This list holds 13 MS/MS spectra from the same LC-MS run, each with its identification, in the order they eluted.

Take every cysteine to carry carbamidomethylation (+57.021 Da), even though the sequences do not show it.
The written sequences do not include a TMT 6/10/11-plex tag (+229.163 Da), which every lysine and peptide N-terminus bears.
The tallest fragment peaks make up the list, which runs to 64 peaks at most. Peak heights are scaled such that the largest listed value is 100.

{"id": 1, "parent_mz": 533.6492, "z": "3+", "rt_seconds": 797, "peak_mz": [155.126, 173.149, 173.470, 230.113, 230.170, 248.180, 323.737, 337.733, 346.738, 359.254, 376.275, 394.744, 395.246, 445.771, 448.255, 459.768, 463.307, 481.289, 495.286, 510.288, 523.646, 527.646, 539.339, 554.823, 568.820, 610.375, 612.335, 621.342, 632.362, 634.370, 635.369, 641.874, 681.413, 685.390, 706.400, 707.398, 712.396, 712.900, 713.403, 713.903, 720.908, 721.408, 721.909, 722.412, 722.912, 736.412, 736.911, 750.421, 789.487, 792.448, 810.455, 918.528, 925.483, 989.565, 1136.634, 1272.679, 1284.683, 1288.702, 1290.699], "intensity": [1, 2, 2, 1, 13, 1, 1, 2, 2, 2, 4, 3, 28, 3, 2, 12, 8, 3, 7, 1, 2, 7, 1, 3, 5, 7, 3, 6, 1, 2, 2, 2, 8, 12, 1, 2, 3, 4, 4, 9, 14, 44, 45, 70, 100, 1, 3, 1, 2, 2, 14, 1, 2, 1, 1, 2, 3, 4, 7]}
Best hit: SKDEAFSK
Estimated probability: 99%
Precursor mass error: -1.6 ppm | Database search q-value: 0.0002 | Order not shown by the fragments: none
Assigned peaks:
y1: 376.275
y2: 463.307
y3: 610.375
y4: 681.413
y5: 810.455
y6: 925.483
y7++: 641.874
b2++: 337.733
b3: 789.487
b3++: 395.246
b4: 918.528
b4++: 459.768
b5: 989.565
b5++: 495.286
b6: 1136.634
b6++: 568.820
b7++: 612.335
y5-H2O: 792.448
prec-H2O+++: 527.646
tag ion: 230.170

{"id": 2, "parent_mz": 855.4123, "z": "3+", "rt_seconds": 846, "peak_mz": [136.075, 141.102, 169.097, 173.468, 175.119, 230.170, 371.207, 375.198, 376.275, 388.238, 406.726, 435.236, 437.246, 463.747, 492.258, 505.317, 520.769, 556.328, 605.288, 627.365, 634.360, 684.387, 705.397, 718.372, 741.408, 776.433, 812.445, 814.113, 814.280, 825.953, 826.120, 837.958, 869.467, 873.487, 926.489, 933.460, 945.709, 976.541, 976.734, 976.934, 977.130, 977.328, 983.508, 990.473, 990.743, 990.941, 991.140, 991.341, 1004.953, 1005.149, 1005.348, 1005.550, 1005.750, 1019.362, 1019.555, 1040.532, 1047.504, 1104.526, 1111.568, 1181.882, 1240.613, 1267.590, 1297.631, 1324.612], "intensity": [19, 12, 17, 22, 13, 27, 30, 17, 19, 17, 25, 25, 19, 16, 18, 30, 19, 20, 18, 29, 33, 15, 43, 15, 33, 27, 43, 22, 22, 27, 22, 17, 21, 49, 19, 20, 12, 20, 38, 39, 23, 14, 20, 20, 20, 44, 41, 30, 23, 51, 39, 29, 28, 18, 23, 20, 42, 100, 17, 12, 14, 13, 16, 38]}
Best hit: GTPAAGGAGGGGAEGYGGGGGTLTEAER
Estimated probability: 99%
Precursor mass error: +1.9 ppm | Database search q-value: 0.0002 | Order not shown by the fragments: G1-T2, P3-A4, G20-T22, T24-E25, A26-E27
Assigned peaks:
y1: 175.119
y3: 375.198
y5: 605.288
y6: 718.372
y9: 933.460
y11: 1047.504
y12: 1104.526
y13: 1267.590
y14: 1324.612
y24++: 1004.953
b2: 388.238
b4: 556.328
b5: 627.365
b6: 684.387
b7: 741.408
b8: 812.445
b9: 869.467
b10: 926.489
b11: 983.508
b12: 1040.532
b13: 1111.568
b14: 1240.613
b15: 1297.631
immonium Y: 136.075
tag ion: 230.170

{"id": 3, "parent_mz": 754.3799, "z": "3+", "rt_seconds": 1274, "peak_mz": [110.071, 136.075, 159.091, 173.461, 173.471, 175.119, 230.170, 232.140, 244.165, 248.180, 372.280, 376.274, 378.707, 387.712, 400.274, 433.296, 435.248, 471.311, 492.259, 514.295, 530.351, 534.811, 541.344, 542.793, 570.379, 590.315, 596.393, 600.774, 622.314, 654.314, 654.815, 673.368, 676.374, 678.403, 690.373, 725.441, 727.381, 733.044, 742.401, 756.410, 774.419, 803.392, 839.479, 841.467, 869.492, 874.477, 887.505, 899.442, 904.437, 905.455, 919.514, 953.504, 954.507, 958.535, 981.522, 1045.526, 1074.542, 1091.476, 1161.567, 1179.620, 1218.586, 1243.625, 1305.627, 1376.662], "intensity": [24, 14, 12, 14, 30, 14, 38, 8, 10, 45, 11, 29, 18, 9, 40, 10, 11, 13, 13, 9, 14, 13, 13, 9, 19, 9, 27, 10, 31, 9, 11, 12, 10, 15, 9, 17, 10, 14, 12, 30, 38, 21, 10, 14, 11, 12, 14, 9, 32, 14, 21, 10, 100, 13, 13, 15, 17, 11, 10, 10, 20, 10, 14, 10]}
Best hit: GLPVEGGDPTGM(+15.99)YHLIM(+15.99)GR
Estimated probability: 99%
Precursor mass error: -0.2 ppm | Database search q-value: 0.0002 | Order not shown by the fragments: G1-L2, P3-V4, P9-Y13, H14-L15, I16-M17
Assigned peaks:
y1: 175.119
y2: 232.140
y4: 492.259
y6: 742.401
y11++: 654.314
b2: 400.274
b4: 596.393
b5: 725.441
b7: 839.479
b8: 954.507
y5-CH4SO: 541.344
y6-CH4SO: 678.403
y7-CH4SO: 841.467
y9-CH4SO: 1045.526
y11-CH4SO: 1243.625
y11-CH4SO++: 622.314
a2: 372.280
prec-CH4SO+++: 733.044
immonium H: 110.071
immonium Y: 136.075
tag ion: 230.170
y11++ isotope: 654.815
Likely co-fragmented peptide: DQSITIASGSGLTEEEIQR [z=3] - b4 673.368, b5 774.419, y6 803.392, b6 887.505, y7 904.437, b7 958.535, y9 1074.542, y10 1161.567, y11 1218.586, y12 1305.627, y13 1376.662

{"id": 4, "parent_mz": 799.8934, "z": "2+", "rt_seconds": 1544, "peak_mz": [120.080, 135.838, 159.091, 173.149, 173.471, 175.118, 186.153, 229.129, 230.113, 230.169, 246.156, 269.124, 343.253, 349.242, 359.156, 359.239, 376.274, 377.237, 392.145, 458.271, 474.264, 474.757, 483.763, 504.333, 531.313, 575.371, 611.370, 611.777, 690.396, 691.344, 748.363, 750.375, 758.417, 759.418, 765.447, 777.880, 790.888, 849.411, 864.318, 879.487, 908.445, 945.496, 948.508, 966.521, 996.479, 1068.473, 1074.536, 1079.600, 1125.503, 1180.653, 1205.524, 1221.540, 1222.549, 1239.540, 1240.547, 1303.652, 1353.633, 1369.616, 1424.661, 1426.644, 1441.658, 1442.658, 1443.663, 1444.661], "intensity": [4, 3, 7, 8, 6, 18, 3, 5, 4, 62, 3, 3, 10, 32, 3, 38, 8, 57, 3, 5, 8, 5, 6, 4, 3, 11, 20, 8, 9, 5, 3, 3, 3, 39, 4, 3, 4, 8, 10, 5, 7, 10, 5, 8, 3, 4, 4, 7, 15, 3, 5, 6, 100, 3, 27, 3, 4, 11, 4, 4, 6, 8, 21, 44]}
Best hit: FPGCGTFEDIAR
Estimated probability: 99%
Precursor mass error: -2.5 ppm | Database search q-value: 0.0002 | Order not shown by the fragments: P2-G3
Assigned peaks:
y1: 175.118
y2: 246.156
y3: 359.239
y4: 474.264
y6: 750.375
y8: 908.445
y9: 1068.473
y11: 1222.549
y11++: 611.777
b1: 377.237
b3: 531.313
b4: 691.344
b5: 748.363
b6: 849.411
b7: 996.479
b9: 1240.547
b10: 1353.633
b11: 1424.661
y2-NH3: 229.129
y11-NH3: 1205.524
a1: 349.242
prec-H2O++: 790.888
internal FED: 392.145
immonium F: 120.080
tag ion: 230.169

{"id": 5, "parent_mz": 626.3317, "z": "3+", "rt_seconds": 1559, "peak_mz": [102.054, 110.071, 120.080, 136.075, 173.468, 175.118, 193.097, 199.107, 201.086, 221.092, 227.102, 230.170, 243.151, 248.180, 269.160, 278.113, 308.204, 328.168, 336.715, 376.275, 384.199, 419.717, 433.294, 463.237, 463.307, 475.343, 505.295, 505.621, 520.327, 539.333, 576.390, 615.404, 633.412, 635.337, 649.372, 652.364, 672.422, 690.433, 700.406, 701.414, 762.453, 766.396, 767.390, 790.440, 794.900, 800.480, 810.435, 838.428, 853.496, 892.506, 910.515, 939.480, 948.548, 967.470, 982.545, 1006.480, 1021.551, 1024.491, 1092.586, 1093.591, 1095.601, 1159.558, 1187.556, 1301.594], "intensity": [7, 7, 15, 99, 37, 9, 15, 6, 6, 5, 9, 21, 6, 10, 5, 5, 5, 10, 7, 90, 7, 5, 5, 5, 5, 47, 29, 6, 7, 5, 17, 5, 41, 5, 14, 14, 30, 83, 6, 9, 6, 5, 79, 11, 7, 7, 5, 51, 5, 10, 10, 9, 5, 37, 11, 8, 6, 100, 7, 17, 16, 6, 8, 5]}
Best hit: FQFDAEGYGGTVK
Estimated probability: 99%
Precursor mass error: -2.1 ppm | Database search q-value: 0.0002 | Order not shown by the fragments: F1-Q2
Assigned peaks:
y1: 376.275
y2: 475.343
y3: 576.390
y4: 633.412
y5: 690.433
y6: 853.496
y7: 910.515
b2: 505.295
b3: 652.364
b4: 767.390
b5: 838.428
b6: 967.470
b7: 1024.491
b8: 1187.556
b10: 1301.594
y4-H2O: 615.404
y4-H2O++: 308.204
y5-H2O: 672.422
y5-H2O++: 336.715
y7-H2O: 892.506
y8-H2O: 1021.551
y9-H2O: 1092.586
b3-NH3: 635.337
b7-H2O: 1006.480
a5: 810.435
a6: 939.480
a8: 1159.558
internal GY-CO: 193.097
internal AE: 201.086
internal GY: 221.092
internal GYG: 278.113
immonium E: 102.054
immonium F: 120.080
immonium Y: 136.075
tag ion: 230.170

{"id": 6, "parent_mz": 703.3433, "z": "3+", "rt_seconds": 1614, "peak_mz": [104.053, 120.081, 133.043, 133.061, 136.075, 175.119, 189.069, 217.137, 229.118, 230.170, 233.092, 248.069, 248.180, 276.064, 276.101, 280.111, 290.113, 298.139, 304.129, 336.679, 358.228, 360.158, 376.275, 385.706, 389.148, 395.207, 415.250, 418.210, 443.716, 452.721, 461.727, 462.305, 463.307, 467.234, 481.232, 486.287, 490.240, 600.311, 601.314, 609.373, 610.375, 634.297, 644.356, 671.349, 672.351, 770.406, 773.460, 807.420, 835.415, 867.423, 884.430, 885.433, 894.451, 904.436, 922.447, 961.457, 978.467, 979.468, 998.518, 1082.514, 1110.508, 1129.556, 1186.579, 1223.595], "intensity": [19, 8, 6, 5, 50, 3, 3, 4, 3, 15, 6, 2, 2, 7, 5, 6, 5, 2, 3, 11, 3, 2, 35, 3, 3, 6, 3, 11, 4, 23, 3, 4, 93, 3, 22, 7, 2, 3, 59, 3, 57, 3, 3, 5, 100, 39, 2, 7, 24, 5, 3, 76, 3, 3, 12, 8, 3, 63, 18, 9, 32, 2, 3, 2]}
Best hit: GAGADAYSGMIDCFSK
Estimated probability: 99%
Precursor mass error: -1.9 ppm | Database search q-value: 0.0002 | Order not shown by the fragments: G1-A2
Assigned peaks:
y1: 376.275
y2: 463.307
y3: 610.375
y4: 770.406
y4++: 385.706
y5: 885.433
y6: 998.518
y7: 1129.556
y8: 1186.579
b2: 358.228
b3: 415.250
b4: 486.287
b5: 601.314
b6: 672.351
b7: 835.415
b8: 922.447
b9: 979.468
b10: 1110.508
b11: 1223.595
y5-H2O: 867.423
b8-H2O: 904.436
b9-H2O: 961.457
a6: 644.356
a7: 807.420
a8: 894.451
a10: 1082.514
internal GM: 189.069
internal ID: 229.118
internal DC-CO: 248.069
internal DC: 276.064
internal SGM: 276.101
internal MID: 360.158
internal IDC: 389.148
immonium M: 104.053
immonium F: 120.081
immonium C(cam): 133.043
immonium Y: 136.075
tag ion: 230.170

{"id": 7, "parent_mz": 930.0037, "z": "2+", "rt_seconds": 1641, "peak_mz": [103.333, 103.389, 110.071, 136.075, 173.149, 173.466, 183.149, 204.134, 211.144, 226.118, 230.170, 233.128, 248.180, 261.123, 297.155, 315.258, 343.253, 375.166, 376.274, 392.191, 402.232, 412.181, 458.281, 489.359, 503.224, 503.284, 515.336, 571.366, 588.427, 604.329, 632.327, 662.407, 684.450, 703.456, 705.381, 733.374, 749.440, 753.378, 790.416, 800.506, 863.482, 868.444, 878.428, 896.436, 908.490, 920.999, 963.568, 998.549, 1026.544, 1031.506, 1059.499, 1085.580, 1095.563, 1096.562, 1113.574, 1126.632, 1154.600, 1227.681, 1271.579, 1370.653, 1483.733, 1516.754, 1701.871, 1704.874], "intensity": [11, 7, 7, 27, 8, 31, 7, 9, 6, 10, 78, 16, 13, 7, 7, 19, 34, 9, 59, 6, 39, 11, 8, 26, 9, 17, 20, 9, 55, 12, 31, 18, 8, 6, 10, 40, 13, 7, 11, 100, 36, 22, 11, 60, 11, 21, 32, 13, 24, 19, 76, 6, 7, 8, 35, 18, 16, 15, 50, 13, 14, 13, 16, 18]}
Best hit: LCETYYPDVLK
Estimated probability: 99%
Precursor mass error: -1.3 ppm | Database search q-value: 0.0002 | Order not shown by the fragments: none
Assigned peaks:
y1: 376.274
y2: 489.359
y3: 588.427
y4: 703.456
y5: 800.506
y6: 963.568
y7: 1126.632
y8: 1227.681
y10: 1516.754
b1: 343.253
b2: 503.284
b3: 632.327
b4: 733.374
b5: 896.436
b6: 1059.499
b8: 1271.579
b9: 1370.653
b10: 1483.733
b5-H2O: 878.428
a1: 315.258
a3: 604.329
a4: 705.381
a5: 868.444
a6: 1031.506
prec-H2O++: 920.999
internal YP-CO: 233.128
internal YP: 261.123
immonium Y: 136.075
tag ion: 230.170

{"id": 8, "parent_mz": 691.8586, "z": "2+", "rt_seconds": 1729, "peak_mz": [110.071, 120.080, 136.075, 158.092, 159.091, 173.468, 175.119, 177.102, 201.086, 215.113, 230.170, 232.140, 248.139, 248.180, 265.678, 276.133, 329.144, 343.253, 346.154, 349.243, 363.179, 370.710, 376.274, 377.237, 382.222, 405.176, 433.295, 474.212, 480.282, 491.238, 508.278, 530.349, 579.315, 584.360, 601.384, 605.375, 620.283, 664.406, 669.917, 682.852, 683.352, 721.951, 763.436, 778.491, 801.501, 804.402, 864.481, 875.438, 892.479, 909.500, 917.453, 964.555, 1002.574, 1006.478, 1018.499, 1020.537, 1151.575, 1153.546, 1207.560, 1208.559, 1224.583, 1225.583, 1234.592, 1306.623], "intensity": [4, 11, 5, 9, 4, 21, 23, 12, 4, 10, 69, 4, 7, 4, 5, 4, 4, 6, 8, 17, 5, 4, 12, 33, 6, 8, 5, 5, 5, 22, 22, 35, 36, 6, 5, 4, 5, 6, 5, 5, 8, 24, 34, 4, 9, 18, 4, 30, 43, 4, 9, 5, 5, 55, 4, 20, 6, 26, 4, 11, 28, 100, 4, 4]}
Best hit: FMAIAEQMGR
Estimated probability: 99%
Precursor mass error: -1.6 ppm | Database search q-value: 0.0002 | Order not shown by the fragments: I4-A5
Assigned peaks:
y1: 175.119
y2: 232.140
y3: 363.179
y4: 491.238
y5: 620.283
y7: 804.402
y8: 875.438
y9: 1006.478
b1: 377.237
b2: 508.278
b3: 579.315
b5: 763.436
b6: 892.479
b7: 1020.537
b8: 1151.575
y1-NH3: 158.092
y2-NH3: 215.113
y3-NH3: 346.154
y4-NH3: 474.212
a1: 349.243
a2: 480.282
a6: 864.481
prec-H2O++: 682.852
internal AE: 201.086
internal AEQ: 329.144
immonium F: 120.080
tag ion: 230.170
prec-H2O++ isotope: 683.352

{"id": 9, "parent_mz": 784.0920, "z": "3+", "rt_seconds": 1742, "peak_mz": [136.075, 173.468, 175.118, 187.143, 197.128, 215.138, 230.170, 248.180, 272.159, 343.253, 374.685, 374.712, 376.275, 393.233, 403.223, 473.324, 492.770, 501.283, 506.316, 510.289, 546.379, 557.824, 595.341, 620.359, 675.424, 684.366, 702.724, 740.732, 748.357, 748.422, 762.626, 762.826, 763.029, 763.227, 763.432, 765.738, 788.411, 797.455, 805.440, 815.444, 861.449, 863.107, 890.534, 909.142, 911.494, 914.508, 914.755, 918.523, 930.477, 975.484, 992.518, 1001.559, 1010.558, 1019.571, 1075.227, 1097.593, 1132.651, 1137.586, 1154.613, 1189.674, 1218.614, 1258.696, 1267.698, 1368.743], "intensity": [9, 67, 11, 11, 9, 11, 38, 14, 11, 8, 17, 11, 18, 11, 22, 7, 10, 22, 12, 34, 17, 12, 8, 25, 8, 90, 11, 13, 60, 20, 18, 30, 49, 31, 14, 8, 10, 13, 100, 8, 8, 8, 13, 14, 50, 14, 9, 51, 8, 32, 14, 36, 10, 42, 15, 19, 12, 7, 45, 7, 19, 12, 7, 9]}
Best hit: YINQGITLGSVNLPEVTM(+15.99)R
Estimated probability: 99%
Precursor mass error: -1.0 ppm | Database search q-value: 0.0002 | Order not shown by the fragments: S10-V11, P14-M18
Assigned peaks:
y1: 175.118
y6: 748.357
y6++: 374.685
y7: 861.449
y8: 975.484
y11: 1218.614
b1: 393.233
b2: 506.316
b3: 620.359
b4: 748.422
b5: 805.440
b6: 918.523
b7: 1019.571
b8: 1132.651
b9: 1189.674
y6-CH4SO: 684.366
y7-CH4SO: 797.455
y8-CH4SO: 911.494
y9-CH4SO: 1010.558
y10-CH4SO: 1097.593
y11-CH4SO: 1154.613
y12-CH4SO: 1267.698
y13-CH4SO: 1368.743
b5-NH3: 788.411
b7-H2O: 1001.559
b10-H2O: 1258.696
internal GIT: 272.159
immonium Y: 136.075
tag ion: 230.170

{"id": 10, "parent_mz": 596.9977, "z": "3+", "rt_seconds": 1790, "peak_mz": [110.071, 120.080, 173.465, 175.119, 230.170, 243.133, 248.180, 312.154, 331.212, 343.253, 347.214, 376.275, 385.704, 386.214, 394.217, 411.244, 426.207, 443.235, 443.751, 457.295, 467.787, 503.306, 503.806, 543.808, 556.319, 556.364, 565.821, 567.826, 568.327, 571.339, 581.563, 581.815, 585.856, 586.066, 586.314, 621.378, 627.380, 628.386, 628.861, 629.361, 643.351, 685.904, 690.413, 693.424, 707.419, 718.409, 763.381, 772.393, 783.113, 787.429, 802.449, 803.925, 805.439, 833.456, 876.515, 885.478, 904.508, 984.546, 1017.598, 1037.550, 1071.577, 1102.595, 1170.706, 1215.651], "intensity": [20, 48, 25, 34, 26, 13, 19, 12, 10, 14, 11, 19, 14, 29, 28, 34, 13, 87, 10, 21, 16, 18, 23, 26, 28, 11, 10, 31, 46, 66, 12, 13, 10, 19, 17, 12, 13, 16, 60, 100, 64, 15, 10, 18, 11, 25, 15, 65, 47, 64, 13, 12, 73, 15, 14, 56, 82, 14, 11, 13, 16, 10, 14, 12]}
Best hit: LNNFSVLESIGPNR
Estimated probability: 99%
Precursor mass error: -1.1 ppm | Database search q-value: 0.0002 | Order not shown by the fragments: P12-N13
Assigned peaks:
y1: 175.119
y3: 386.214
y4: 443.235
y5: 556.319
y6: 643.351
y7: 772.393
y8: 885.478
y9: 984.546
y10: 1071.577
b1: 343.253
b2: 457.295
b3: 571.339
b4: 718.409
b5: 805.439
b6: 904.508
b7: 1017.598
y4-NH3: 426.207
b5-H2O: 787.429
b9-H2O: 1215.651
a4: 690.413
a6: 876.515
internal LE: 243.133
immonium F: 120.080
tag ion: 230.170

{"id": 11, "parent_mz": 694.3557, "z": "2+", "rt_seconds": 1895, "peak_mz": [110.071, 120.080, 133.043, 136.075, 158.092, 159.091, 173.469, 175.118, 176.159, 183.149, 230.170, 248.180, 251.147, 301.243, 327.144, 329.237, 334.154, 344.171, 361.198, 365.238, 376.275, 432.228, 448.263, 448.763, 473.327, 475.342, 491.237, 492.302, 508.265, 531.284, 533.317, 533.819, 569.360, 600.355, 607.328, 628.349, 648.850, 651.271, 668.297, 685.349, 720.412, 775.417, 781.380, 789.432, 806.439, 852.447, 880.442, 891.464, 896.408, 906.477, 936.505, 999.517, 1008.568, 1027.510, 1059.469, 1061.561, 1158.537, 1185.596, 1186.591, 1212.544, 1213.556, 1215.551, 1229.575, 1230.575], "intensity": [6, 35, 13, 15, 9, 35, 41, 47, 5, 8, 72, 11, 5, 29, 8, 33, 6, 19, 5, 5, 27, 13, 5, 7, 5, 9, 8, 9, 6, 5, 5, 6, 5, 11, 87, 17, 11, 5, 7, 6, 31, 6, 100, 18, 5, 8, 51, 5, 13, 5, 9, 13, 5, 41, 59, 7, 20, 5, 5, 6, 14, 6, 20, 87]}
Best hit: VYDICFWR
Estimated probability: 99%
Precursor mass error: +0.8 ppm | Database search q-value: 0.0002 | Order not shown by the fragments: none
Assigned peaks:
y1: 175.118
y2: 361.198
y3: 508.265
y4: 668.297
y5: 781.380
y6: 896.408
y7: 1059.469
b1: 329.237
b2: 492.302
b3: 607.328
b4: 720.412
b5: 880.442
b6: 1027.510
y1-NH3: 158.092
y2-NH3: 344.171
y3-NH3: 491.237
y4-NH3: 651.271
a1: 301.243
a5: 852.447
a6: 999.517
prec-H2O++: 685.349
internal FW: 334.154
immonium F: 120.080
immonium C(cam): 133.043
immonium Y: 136.075
immonium W: 159.091
tag ion: 230.170

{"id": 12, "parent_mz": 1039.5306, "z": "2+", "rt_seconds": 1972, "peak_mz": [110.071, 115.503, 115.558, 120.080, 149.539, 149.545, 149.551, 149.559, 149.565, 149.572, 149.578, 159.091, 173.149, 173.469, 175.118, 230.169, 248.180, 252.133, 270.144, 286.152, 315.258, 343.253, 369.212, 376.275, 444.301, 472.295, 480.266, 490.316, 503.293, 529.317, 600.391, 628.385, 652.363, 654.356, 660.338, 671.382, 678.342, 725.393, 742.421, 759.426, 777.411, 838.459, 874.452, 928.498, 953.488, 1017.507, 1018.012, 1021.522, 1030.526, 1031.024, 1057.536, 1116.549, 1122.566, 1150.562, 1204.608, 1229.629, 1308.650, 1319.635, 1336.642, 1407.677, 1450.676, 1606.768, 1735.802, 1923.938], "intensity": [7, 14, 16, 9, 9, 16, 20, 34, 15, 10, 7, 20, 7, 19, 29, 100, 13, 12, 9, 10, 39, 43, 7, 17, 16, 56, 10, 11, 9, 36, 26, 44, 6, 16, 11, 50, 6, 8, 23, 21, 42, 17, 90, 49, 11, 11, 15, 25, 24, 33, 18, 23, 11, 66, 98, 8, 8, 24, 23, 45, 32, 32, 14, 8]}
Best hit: IEGVMDFEWAPATVQR
Estimated probability: 99%
Precursor mass error: -1.9 ppm | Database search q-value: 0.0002 | Order not shown by the fragments: P11-A12, T13-Q15
Assigned peaks:
y1: 175.118
y4: 503.293
y6: 671.382
y7: 742.421
y8: 928.498
y9: 1057.536
y10: 1204.608
y11: 1319.635
y12: 1450.676
y14: 1606.768
y15: 1735.802
b1: 343.253
b2: 472.295
b3: 529.317
b4: 628.385
b5: 759.426
b6: 874.452
b7: 1021.522
b8: 1150.562
b9: 1336.642
b10: 1407.677
y2-NH3: 286.152
y6-NH3: 654.356
y7-NH3: 725.393
a1: 315.258
a2: 444.301
a4: 600.391
a8: 1122.566
a9: 1308.650
prec-H2O++: 1030.526
prec-NH3++: 1031.024
internal PAT-H2O: 252.133
internal PAT: 270.144
internal PATV: 369.212
immonium F: 120.080
immonium W: 159.091
tag ion: 230.169

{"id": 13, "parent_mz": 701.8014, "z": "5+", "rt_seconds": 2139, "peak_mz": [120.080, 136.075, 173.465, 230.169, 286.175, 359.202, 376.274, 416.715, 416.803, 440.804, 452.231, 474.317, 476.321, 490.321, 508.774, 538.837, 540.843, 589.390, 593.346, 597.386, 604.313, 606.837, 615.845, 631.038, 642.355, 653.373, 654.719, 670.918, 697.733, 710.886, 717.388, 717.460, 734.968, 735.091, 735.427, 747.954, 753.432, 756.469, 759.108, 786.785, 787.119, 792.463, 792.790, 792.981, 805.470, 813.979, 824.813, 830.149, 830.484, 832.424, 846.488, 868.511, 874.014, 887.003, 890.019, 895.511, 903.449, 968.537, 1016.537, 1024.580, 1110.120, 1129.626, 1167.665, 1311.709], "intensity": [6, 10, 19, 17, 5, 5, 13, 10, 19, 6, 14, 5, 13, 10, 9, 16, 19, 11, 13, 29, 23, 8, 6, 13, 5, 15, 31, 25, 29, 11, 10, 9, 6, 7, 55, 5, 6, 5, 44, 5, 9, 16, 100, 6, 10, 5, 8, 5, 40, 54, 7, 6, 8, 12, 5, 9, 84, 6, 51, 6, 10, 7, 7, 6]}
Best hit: TESGLDALITALEALKDNDEDVKK
Estimated probability: 99%
Precursor mass error: -1.1 ppm | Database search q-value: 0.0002 | Order not shown by the fragments: T1-G4, L5-D6, A7-L8, N18-D19, V22-K23
Assigned peaks:
y1: 376.274
y3++: 416.803
y4++: 474.317
y5++: 538.837
y7++: 653.373
y8++: 710.886
y9+++: 593.346
y10+++: 631.038
y11+++: 654.719
y12+++: 697.733
y13+++: 735.427
y14+++: 759.108
y15+++: 792.790
y16+++: 830.484
b4: 604.313
b6: 832.424
b8: 1016.537
b9: 1129.626
internal ITA: 286.175
tag ion: 230.169

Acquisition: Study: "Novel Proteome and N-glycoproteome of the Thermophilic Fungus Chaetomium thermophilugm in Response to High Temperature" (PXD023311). Derived from Thermochaetoides thermophila. Recorded for this sample: strain: CGMCC 3.17990; material: mycelium; medium: CCM medium; time: 3 days growth; temperature: 30, 50 and 55 °C mixed in one TMT set; fraction: 3. Cleaved with trypsin. Spectra were recorded on Q Exactive Plus using HCD fragmentation.